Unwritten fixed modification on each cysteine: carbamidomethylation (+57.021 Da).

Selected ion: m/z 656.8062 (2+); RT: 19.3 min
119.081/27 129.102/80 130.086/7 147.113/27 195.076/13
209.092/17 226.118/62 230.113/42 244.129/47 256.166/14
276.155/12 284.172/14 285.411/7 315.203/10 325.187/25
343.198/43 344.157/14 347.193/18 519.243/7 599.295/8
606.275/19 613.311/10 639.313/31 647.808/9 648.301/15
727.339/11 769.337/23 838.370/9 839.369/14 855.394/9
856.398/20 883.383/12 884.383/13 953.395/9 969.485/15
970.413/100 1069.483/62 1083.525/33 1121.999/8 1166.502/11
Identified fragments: {"147.113": "y1", "276.155": "y2", "347.193": "y3", "519.243": "y5", "606.275": "y6", "769.337": "y7", "883.383": "y8", "970.413": "y9", "1069.483": "y10", "599.295": "y11++", "244.129": "b2", "343.198": "b3", "1166.502": "b11", "129.102": "y1-H2O", "130.086": "y1-NH3", "953.395": "y9-NH3", "226.118": "b2-H2O", "325.187": "b3-H2O", "315.203": "a3", "647.808": "precursor-H2O++", "648.301": "precursor-NH3++"}
Top candidate: DKVSNYSGN(deam)AEK [95%]
Modified residues: deamidation on N9; Formula: C54H85N15O23; Precursor error: +2.7 ppm; Explained intensity: 65%; Cleavages seen: 10 of 11; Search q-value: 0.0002; Precursor neutral mass: 1311.598 Da

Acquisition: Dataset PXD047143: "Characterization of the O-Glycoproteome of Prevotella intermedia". The sample material stems from Prevotella intermedia ATCC 25611 = DSM 20706. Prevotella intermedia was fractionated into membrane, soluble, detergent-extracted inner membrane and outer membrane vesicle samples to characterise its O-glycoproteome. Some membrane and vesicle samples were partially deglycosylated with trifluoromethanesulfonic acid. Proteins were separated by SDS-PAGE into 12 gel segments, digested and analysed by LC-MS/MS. Protease used: trypsin. The measurements were made on Orbitrap Fusion Lumos.